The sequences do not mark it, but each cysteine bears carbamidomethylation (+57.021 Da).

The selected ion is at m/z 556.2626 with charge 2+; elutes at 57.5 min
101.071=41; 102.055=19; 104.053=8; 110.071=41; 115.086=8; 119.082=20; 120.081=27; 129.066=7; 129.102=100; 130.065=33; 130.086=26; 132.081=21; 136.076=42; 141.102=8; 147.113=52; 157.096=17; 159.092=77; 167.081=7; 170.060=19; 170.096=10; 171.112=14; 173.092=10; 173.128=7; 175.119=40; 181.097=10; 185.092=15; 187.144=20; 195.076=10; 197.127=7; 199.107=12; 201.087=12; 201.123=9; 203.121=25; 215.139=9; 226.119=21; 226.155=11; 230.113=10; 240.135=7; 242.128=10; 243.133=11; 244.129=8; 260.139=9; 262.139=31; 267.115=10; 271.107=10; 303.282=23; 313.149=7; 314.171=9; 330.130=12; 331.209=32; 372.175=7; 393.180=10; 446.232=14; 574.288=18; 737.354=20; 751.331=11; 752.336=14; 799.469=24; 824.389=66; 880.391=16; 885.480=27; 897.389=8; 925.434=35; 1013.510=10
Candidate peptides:
1. WTSYQDGVR | almost certain
PTMs: none | Monoisotopic mass: 1110.5094 Da | Explained intensity: 31% | Cleavages seen: 7 of 8 | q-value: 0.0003 | From protein: Nesprin-1 (SYNE1, Q8NF91) | Protein's organism: Homo sapiens
Matched peaks: imm Q 101.071; imm Y 136.076; imm W 159.092; y1+ 175.119; a2+ 260.139; y3+ 331.209; y4+ 446.232; y5+ 574.288; y6+ 737.354; y7+ 824.389; y8+ 925.434

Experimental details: The sample material stems from Homo sapiens. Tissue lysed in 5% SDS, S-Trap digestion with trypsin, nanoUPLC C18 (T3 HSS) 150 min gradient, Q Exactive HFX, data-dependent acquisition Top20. The sample: material: brain tissue; clinical group: idiopathic Parkinson's disease. Digestion was done with trypsin. Fragmented using HCD.